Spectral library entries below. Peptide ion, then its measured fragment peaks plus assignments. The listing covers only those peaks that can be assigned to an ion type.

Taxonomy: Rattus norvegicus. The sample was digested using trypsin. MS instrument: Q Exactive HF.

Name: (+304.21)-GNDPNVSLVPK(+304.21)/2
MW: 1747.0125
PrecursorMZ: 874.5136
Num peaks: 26
212.103 3 internal PN
305.214 6 whole tag
311.171 3 internal PNV
362.236 3 b1
451.320 8 y1
476.279 5 b2
511.288 2 internal PNVSL
548.373 100 y2
591.306 66 b3
610.356 3 internal PNVSLV
647.441 12 y3
760.526 3 y4
802.401 16 b5
847.557 9 y5
901.470 17 b6
946.626 2 y6
970.489 8 b7-H2O
988.502 17 b7
1073.592 5 a8
1083.574 13 b8-H2O
1101.587 22 b8
1157.722 14 y8
1172.660 4 a9
1183.630 3 b9-NH3
1200.655 39 b9
1748.018 41 precursor
P(correct): 0.99

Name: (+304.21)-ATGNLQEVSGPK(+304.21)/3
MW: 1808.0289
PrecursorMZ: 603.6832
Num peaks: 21
242.150 5 internal LQ
258.108 10 internal QE
305.214 6 whole tag
376.252 12 b1
451.320 18 y1
477.299 11 b2
516.309 3 b3-H2O
534.321 11 b3
548.373 50 y2
605.394 30 y3
620.369 5 a4
648.364 100 b4
692.426 43 y4
733.453 10 a5
761.448 55 b5
791.495 8 y5
872.478 5 b6-NH3
889.506 15 b6
920.538 4 y6
1001.523 5 b7-NH3
1018.549 23 b7
P(correct): 0.99

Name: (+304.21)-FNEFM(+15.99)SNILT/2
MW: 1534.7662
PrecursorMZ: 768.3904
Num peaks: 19
120.081 55 imm. F
202.082 7 internal SN
215.139 5 y2-H2O
305.215 7 whole tag
349.118 4 internal M(+15.99)SN
452.283 9 b1
566.326 14 b2
667.374 7 a3
695.369 100 b3
814.443 13 a4
824.428 5 b4-H2O
825.413 5 b4-NH3
842.437 78 b4
925.475 5 b5-CH4SO
989.472 7 b5
1012.506 4 b6-CH4SO
1076.504 7 b6
1126.552 12 b7-CH4SO
1190.547 16 b7
P(correct): 0.99

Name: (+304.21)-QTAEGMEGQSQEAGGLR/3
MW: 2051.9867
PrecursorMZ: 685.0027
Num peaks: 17
175.119 31 y1
186.087 20 internal GQ
345.225 12 y3
402.246 52 y4
433.273 57 b1
473.283 78 y5
516.311 36 b2-H2O
534.321 75 b2
587.348 36 b3-H2O
602.326 70 y6
605.359 100 b3
706.406 17 a4
730.385 22 y7
734.401 55 b4
791.422 97 b5
817.416 50 y8
922.462 14 b6
P(correct): 0.99